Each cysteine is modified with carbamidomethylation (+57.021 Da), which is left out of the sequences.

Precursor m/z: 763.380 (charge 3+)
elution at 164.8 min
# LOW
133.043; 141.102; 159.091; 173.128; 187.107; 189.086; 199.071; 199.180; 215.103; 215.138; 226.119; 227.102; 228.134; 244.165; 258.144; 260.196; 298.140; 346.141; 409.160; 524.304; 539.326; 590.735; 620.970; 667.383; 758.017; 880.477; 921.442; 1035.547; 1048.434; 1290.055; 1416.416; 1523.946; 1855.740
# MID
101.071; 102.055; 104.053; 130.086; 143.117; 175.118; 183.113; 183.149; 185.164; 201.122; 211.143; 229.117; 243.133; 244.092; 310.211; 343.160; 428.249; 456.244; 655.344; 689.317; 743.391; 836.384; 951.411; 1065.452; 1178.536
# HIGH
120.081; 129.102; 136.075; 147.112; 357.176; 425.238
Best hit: IDQVPIVDVMINDFGDQNQK
Chance of being right: 0.99
Modifications: none
Molecular formula: C99H158N26O34S
Monoisotopic mass: 2287.1154 Da
Cleavages seen: 10 of 19
Organism: Homo sapiens
Precursor neutral mass: 2287.118 Da
Order taken from the database: I1-D2, P5-D8, V9-M10, G15-Q19
Assigned peaks:
101.071  imm(Q)
104.053  imm(M)
120.081  imm(F)
129.102  y1-H2O
130.086  y1-NH3
147.112  y1
183.149  internal PI-CO
187.107  internal VD-CO
201.122  a2
211.143  internal PI
215.103  internal VD
228.134  internal QV
229.117  b2
244.092  internal DQ
258.144  y2-NH3
310.211  internal VPI
343.160  internal DQV
346.141  internal DVM
357.176  b3
425.238  internal PIVD
428.249  a4
456.244  b4
524.304  internal PIVDV
655.344  internal PIVDVM
689.317  y6
836.384  y7
880.477  b8
951.411  y8
1048.434  y9-NH3
1065.452  y9
1178.536  y10

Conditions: The sample comes from Homo sapiens. Sample details: method: strong cation exchange fractionation; extract: strong cation exchange peptide fraction; fraction: SCX fraction 4. The peptides come from proteins digested with trypsin. Fragmentation = HCD.